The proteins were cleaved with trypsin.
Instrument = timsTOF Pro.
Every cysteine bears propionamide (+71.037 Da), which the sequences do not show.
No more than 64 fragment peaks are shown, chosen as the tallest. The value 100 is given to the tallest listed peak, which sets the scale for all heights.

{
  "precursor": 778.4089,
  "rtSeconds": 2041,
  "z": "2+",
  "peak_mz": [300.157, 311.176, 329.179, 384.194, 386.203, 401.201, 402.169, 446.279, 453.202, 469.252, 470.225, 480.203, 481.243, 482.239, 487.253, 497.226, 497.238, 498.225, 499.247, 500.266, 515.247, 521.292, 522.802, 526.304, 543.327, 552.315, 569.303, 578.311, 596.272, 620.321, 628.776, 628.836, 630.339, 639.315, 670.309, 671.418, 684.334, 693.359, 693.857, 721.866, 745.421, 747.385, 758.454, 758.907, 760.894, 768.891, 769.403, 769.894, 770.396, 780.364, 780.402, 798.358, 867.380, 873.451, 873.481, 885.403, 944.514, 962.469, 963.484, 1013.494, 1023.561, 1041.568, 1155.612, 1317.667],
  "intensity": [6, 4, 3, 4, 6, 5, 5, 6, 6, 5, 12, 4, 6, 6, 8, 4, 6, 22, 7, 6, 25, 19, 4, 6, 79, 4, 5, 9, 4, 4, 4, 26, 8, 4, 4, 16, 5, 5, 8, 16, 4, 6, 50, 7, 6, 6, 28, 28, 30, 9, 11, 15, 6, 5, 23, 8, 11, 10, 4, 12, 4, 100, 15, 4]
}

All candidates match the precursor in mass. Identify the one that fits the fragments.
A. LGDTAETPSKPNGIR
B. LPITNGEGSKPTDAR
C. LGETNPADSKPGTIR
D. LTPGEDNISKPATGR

Best fit: C
b and y ion matches: 2 for A, 1 for B, 19 for C and 1 for D.

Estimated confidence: high
Fragment matches:
300.157	b3+
401.201	b4+
446.279	y4+
487.253	a5+
497.238	b5-H2O+
498.225	b5-NH3+
515.247	b5+
521.292	y10++
526.304	y5-NH3+
543.327	y5+
569.303	y11-H2O++
578.311	y11++
620.321	y12-NH3++
628.836	y12++
671.418	y6+
693.359	y13++
693.857	y13++ isotope
721.866	y14++
758.454	y7+
769.403	parent-H2O++
769.894	parent-NH3++
770.396	parent-NH3++ isotope
780.364	b8-H2O+
798.358	b8+
867.380	b9-H2O+
873.481	y8+
885.403	b9+
944.514	y9+
1013.494	b10+
1023.561	y10-H2O+
1041.568	y10+
1155.612	y11+